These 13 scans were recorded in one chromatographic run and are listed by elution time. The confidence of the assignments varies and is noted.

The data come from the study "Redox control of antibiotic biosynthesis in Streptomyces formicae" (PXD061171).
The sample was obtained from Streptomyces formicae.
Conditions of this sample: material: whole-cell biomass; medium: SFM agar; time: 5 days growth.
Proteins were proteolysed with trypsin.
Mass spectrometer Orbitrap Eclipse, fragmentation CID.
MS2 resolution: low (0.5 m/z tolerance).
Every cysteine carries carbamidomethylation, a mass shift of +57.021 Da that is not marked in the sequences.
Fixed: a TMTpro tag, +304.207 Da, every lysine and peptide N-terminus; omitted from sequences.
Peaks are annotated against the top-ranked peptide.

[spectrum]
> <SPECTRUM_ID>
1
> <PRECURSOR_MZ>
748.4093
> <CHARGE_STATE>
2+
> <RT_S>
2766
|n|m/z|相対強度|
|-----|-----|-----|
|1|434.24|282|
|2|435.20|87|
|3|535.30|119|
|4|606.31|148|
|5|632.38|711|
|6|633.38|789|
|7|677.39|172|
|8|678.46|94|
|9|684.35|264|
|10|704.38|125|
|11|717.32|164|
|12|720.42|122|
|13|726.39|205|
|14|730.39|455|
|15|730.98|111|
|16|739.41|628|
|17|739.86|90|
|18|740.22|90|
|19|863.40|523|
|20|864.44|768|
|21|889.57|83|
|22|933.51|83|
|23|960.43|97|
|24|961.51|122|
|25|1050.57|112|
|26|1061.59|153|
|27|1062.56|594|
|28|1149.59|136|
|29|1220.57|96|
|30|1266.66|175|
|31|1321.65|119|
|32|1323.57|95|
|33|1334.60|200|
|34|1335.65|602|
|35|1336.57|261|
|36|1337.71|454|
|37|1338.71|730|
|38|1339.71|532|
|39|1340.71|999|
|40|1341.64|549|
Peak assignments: {"632.38": "y6", "889.57": "y9", "960.43": "y10", "1061.59": "y11", "434.24": "b1", "535.30": "b2", "606.31": "b3", "677.39": "b4", "863.40": "b6", "730.39": "b5-H2O", "720.42": "a5", "739.86": "prec-NH3++", "435.20": "b1 M+1", "678.46": "b4 M+1"}
Sequence: ETAAADSVVATR via the M+1 peak
Certainty: favoured

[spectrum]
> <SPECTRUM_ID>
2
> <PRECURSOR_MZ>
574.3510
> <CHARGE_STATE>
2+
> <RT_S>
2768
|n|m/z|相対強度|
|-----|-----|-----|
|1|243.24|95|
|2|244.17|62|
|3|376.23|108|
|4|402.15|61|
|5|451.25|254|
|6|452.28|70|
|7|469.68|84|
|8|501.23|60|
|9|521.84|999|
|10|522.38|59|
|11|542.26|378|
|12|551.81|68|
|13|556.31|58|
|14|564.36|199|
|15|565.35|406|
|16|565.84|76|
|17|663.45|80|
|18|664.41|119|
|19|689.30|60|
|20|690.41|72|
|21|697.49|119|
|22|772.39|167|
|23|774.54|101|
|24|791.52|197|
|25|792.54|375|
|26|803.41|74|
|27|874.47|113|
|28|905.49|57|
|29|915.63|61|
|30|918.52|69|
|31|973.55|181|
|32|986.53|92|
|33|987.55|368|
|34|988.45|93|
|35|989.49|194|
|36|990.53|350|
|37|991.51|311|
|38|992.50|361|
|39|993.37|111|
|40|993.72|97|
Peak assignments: none
Sequence: no reliable match

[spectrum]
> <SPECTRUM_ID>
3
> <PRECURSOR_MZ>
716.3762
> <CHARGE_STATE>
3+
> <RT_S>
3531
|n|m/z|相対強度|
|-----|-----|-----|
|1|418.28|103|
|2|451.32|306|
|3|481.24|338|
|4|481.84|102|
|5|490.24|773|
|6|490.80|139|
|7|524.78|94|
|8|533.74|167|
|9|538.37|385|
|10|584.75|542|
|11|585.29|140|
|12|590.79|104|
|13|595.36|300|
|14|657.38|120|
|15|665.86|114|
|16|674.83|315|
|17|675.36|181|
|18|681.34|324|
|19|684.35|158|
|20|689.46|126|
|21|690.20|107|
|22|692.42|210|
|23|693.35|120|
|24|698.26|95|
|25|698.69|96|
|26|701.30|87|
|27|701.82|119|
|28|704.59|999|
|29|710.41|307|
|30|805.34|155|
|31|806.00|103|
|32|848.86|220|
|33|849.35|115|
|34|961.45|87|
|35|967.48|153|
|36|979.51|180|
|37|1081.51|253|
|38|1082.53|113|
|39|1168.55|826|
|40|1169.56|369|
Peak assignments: {"451.32": "y1", "538.37": "y2", "595.36": "y3", "710.41": "y4", "979.51": "y7", "490.24": "y7++", "533.74": "y8++", "590.79": "y9++", "418.28": "b1", "689.46": "b4", "967.48": "b6", "1081.51": "b7", "1168.55": "b8", "584.75": "b8++", "805.34": "b13++", "848.86": "b14++", "692.42": "y4-H2O", "524.78": "y8-H2O++", "674.83": "b10-H2O++", "1082.53": "b7 M+1", "1169.56": "b8 M+1"}
Sequence: IN(deam)GVDYNSPTADGSK
Certainty: favoured

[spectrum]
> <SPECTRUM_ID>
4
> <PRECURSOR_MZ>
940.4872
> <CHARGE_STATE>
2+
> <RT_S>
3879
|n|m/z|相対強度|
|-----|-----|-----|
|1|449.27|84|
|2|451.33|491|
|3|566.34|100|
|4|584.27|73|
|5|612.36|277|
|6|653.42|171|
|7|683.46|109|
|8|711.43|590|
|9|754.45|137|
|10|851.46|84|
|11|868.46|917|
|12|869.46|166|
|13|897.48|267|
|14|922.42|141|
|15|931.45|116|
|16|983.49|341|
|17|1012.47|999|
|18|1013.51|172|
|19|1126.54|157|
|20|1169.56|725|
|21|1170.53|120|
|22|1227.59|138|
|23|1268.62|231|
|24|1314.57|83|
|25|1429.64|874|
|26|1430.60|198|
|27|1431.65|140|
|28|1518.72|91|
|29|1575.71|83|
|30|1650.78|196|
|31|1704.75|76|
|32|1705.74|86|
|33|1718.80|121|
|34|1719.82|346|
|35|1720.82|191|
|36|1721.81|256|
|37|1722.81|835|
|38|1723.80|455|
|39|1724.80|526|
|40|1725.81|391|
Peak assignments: {"451.33": "y1", "566.34": "y2", "653.42": "y3", "754.45": "y4", "868.46": "y5", "983.49": "y6", "1169.56": "y7", "1268.62": "y8", "1431.65": "y9", "1518.72": "y10", "449.27": "b2", "612.36": "b3", "711.43": "b4", "897.48": "b5", "1012.47": "b6", "1126.54": "b7", "1227.59": "b8", "1314.57": "b9", "1429.64": "b10", "851.46": "y5-NH3", "584.27": "a3", "683.46": "a4", "931.45": "prec-H2O++", "869.46": "y5 M+1", "1013.51": "b6 M+1", "1170.53": "y7 M+1", "1430.60": "b10 M+1"}
Sequence: GSYVWN(deam)NTSDK
Certainty: secure
PTMs: deamidation on N6
Error: -0.6 ppm
Bonds covered: 10 of 10
Species: Streptomyces formicae
Stretches of unproven order: none

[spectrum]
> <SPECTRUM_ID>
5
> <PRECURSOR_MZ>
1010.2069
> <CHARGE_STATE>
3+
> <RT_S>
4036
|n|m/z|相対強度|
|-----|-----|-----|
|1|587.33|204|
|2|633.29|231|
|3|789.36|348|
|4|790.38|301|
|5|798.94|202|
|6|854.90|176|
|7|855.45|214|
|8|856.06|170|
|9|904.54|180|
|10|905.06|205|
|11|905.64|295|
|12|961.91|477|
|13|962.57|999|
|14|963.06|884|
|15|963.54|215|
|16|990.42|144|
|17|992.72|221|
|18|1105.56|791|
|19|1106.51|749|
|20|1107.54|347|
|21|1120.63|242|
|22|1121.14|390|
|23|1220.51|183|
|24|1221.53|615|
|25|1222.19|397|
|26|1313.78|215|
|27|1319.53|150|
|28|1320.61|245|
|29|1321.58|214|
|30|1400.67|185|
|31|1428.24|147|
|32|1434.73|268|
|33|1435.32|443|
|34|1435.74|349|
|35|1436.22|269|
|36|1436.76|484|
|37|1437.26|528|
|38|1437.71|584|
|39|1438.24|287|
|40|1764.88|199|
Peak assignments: none
Sequence: unknown

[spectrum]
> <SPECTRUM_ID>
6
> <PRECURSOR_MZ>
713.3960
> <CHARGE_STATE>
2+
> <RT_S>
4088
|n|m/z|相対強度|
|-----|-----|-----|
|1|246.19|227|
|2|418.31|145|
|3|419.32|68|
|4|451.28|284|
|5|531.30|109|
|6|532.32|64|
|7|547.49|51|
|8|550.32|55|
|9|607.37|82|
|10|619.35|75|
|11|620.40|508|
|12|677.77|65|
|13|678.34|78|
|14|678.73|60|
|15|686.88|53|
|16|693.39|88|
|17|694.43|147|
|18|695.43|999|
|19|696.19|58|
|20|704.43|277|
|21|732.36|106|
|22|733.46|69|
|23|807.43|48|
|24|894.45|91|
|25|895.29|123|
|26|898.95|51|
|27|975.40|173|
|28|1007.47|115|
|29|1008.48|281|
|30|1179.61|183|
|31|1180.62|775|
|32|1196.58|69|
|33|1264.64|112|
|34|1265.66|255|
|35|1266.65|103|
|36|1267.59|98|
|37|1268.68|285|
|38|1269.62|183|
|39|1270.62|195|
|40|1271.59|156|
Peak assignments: {"246.19": "y2", "693.39": "y7", "894.45": "y10", "531.30": "b2", "732.36": "b5", "1179.61": "b10", "418.31": "b1 or y4", "1007.47": "y11 or b8"}
Sequence: LIGSGFGAGDAR via the M+1 peak
Certainty: secure
PTMs: only the fixed ones
Bonds covered: 3 of 11
Species: Streptomyces formicae
Stretches of unproven order: L1-I2, G3-G5, F6-D10, A11-R12

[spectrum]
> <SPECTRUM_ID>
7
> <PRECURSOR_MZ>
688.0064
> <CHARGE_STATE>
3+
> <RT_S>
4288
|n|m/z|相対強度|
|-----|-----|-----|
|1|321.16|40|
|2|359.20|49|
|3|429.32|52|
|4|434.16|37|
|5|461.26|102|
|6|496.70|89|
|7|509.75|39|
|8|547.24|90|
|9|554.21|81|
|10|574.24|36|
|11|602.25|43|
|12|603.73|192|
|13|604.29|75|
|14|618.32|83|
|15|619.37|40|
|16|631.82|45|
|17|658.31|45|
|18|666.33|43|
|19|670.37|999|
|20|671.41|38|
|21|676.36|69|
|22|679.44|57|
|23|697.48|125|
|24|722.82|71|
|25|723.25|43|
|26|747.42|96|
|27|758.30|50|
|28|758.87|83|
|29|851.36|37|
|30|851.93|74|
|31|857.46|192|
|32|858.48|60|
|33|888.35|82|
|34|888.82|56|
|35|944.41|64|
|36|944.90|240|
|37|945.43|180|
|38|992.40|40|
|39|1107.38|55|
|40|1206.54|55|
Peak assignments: {"547.24": "y4", "658.31": "y11++", "434.16": "b1", "747.42": "b4", "945.43": "b6", "602.25": "b8++", "666.33": "b9++", "758.87": "b11++", "851.36": "b13++", "944.90": "b14++", "618.32": "y5 or b3"}
Sequence: EPSEPTEEQIADAWR
Certainty: probable
PTMs: only the fixed ones
Error: -0.1 ppm
Bonds covered: 8 of 14
Species: Streptomyces formicae
Peptide ends: one end was not made by the enzyme
Stretches of unproven order: P2-E4, P5-T6, I10-A11, D12-A13

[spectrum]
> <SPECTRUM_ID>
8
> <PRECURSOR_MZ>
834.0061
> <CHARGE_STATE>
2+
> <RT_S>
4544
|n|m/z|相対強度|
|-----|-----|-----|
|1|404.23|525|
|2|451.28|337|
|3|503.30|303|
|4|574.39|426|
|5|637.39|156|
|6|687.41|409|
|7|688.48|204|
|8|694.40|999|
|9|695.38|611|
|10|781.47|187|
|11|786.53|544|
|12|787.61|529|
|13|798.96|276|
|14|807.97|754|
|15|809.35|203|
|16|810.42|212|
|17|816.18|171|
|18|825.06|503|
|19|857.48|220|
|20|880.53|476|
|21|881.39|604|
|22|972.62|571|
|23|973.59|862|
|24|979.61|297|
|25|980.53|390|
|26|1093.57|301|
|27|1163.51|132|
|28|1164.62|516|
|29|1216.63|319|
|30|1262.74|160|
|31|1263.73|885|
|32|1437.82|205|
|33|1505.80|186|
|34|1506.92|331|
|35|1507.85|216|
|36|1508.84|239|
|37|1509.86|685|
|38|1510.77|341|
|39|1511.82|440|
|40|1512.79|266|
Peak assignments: {"451.28": "y1", "637.39": "y3", "694.40": "y4", "809.35": "y5", "880.53": "y6", "979.61": "y7", "1163.51": "y9", "1262.74": "y10", "404.23": "b1", "503.30": "b2", "574.39": "b3", "687.41": "b4", "786.53": "b5", "857.48": "b6", "972.62": "b7", "688.48": "b4 M+1"}
Sequence: VVALVADGGEK via the M+1 peak
Certainty: secure
PTMs: only the fixed ones
Bonds covered: 9 of 10
Species: Streptomyces formicae
Stretches of unproven order: G9-E10

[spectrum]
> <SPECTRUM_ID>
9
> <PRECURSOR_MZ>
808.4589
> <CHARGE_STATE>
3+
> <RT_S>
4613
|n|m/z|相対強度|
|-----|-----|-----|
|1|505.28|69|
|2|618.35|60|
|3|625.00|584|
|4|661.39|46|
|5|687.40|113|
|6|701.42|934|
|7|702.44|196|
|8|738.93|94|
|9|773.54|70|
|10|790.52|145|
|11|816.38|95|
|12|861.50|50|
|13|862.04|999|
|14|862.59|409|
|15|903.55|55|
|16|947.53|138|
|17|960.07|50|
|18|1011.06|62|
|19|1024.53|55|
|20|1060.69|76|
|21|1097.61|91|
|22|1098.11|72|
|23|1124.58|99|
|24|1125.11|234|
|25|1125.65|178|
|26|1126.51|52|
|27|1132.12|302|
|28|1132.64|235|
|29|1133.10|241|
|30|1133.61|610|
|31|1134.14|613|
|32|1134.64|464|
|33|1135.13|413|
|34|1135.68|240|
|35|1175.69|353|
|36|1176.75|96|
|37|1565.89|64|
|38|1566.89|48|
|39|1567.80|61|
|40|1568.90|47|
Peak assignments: {"701.42": "y6", "816.38": "y7", "625.00": "y8++", "738.93": "y10++", "903.55": "y13++", "960.07": "y14++", "1024.53": "y15++", "505.28": "b2", "618.35": "b3", "947.53": "b6", "1060.69": "b7", "1175.69": "b8", "862.04": "b10++", "1011.06": "b13++", "1125.11": "b15++", "687.40": "b4-H2O", "790.52": "a5", "702.44": "y6 M+1", "1176.75": "b8 M+1"}
Sequence: AEISLELDKN(deam)GLQVER
Certainty: secure
PTMs: deamidation on N10
Error: -0.7 ppm
Bonds covered: 10 of 15
Species: Streptomyces formicae
Stretches of unproven order: S4-E6, G11-Q13, V14-E15

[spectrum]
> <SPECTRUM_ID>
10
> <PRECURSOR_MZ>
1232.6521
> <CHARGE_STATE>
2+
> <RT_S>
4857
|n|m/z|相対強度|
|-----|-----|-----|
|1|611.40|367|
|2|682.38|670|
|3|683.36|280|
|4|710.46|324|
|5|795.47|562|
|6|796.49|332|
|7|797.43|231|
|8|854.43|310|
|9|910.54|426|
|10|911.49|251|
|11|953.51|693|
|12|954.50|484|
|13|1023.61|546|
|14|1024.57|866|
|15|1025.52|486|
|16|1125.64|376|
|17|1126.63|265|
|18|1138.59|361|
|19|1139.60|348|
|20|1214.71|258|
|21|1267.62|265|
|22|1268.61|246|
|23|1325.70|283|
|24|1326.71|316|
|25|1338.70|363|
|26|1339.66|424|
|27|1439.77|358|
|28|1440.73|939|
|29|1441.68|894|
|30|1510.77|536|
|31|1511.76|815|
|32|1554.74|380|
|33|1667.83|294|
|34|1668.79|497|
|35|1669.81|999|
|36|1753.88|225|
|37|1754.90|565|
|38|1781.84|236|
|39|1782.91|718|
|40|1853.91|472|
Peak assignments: {"611.40": "y2", "795.47": "y4", "910.54": "y5", "1023.61": "y6", "1138.59": "y7", "1267.62": "y8", "1338.70": "y9", "1439.77": "y10", "1510.77": "y11", "1753.88": "y14", "710.46": "b3", "797.43": "b4", "854.43": "b5", "953.51": "b6", "1024.57": "b7", "1125.64": "b8", "1325.70": "b10", "1440.73": "b11", "1668.79": "b13", "1781.84": "b14", "682.38": "y3 or a3", "796.49": "y4 M+1", "911.49": "y5 M+1", "954.50": "b6 M+1", "1025.52": "b7 M+1", "1126.63": "b8 M+1", "1268.61": "y8 M+1", "1441.68": "b11 M+1"}
Sequence: LYESGVATAEDIDIACK via the M+1 peak
Certainty: secure
PTMs: only the fixed ones
Bonds covered: 13 of 16
Stretches of unproven order: L1-E3, C16-K17

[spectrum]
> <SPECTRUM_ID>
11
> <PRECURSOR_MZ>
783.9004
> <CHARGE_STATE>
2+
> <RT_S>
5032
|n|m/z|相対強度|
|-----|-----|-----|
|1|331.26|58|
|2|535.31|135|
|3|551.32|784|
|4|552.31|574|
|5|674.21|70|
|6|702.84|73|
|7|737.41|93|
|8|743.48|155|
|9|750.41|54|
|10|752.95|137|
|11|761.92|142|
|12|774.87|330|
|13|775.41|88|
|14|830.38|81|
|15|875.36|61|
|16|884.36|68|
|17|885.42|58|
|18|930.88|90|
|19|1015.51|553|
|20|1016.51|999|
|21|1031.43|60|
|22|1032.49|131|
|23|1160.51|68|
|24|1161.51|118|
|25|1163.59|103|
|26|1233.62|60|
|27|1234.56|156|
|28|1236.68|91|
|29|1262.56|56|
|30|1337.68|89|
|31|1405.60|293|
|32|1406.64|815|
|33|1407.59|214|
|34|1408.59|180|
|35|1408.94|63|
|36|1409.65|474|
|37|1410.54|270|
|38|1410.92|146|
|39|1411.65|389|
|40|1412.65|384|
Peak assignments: {"551.32": "y5", "737.41": "y7", "884.36": "y8", "1031.43": "y9", "1160.51": "y10", "535.31": "b2", "1015.51": "b6", "1233.62": "b8", "1262.56": "a9", "774.87": "prec-H2O++"}
Sequence: TEFFADFAGTR via the M+1 peak
Certainty: secure
PTMs: only the fixed ones
Bonds covered: 6 of 10
Species: Streptomyces formicae
Stretches of unproven order: A5-D6, F7-A8, G9-R11

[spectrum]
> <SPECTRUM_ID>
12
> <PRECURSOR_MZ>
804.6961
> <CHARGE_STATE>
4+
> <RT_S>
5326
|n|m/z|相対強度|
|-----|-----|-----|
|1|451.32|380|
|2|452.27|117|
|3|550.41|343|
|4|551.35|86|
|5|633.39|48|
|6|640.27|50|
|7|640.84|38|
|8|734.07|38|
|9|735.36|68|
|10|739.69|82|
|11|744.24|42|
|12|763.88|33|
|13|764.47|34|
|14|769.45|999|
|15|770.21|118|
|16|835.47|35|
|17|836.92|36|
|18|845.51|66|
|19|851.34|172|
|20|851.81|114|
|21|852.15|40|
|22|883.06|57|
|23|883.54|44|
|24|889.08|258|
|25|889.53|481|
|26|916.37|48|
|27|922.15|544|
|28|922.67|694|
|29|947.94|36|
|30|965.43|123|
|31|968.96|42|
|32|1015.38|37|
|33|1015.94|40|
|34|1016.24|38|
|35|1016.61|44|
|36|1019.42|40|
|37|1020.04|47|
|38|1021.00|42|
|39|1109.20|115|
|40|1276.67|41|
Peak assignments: {"451.32": "y1", "550.41": "y2", "835.47": "y5", "845.51": "y13++", "965.43": "b13++", "1016.24": "b14++", "1109.20": "b16++", "1276.67": "b19++", "452.27": "y1 M+1", "551.35": "y2 M+1"}
Sequence: VAELDKGFGFN(deam)AATGEYGDLVK via the M+1 peak
Certainty: uncertain
Could also be: VAELDKGFGFNAATGEYGDLVK via the M+2 peak (uncertain)
The 1 Da shift has two readings: isotope or deamidation.
Species: Streptomyces formicae

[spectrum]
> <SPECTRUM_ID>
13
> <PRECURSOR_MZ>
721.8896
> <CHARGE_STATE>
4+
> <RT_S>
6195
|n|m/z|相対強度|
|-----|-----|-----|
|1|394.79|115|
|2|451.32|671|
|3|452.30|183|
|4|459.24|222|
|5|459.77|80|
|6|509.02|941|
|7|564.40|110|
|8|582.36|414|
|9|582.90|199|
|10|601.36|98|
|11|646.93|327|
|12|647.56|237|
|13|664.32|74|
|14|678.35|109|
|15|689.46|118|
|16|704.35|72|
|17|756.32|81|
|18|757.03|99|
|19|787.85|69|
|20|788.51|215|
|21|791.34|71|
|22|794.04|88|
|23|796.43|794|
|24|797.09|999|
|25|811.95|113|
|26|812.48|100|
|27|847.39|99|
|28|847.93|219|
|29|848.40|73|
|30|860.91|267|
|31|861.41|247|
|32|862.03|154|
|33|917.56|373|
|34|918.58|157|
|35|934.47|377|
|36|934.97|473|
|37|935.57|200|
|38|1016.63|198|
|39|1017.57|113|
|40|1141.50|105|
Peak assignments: {"451.32": "y1", "564.40": "y2", "678.35": "y3", "796.43": "y11++", "860.91": "y12++", "934.97": "y13++", "689.46": "b4", "788.51": "b5", "394.79": "b5++", "917.56": "b6", "459.24": "b6++", "1016.63": "b7", "509.02": "b7++", "582.36": "b8++", "646.93": "b9++", "452.30": "y1 M+1", "918.58": "b6 M+1", "1017.57": "b7 M+1"}
Sequence: IVDGVEVFEPDWADISENLK via the M+1 peak
Certainty: probable
PTMs: only the fixed ones
Bonds covered: 9 of 19
Species: Streptomyces formicae
Stretches of unproven order: I1-G4, P10-E17